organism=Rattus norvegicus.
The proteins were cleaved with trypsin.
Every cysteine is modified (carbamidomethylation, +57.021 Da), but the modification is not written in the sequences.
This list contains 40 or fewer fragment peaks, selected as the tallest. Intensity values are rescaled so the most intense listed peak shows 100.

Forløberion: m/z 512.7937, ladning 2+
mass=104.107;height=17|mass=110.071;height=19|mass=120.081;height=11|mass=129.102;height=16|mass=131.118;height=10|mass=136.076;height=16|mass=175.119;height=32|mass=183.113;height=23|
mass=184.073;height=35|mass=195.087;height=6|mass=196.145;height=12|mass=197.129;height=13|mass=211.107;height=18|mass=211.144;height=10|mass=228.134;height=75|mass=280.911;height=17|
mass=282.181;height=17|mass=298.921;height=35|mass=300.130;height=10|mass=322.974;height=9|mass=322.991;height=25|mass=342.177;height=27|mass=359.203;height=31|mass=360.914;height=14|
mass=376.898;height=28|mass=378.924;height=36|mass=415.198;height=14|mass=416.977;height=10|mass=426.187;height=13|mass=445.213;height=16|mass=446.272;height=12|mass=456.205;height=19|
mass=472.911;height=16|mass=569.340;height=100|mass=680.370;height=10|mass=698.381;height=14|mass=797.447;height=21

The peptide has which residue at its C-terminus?
Arginine (R).

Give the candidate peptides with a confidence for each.
* LNVEPLPSR (99%)

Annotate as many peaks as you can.
y1+ 175.12, b2-NH3+ 211.11, int. PL 211.14, b2+ 228.13, y3-NH3+ 342.18, y3+ 359.20, y5+ 569.34, y6-H2O+ 680.37, y6+ 698.38, y7+ 797.45

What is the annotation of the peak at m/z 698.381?
The annotation at m/z 698.381 is y6+, which stands for the last 6 residues (EPLPSR), charge 1+.

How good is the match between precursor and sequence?
The calculated m/z equals 512.7929; accordingly, the error equals +1.5 ppm.

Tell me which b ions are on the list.
b2.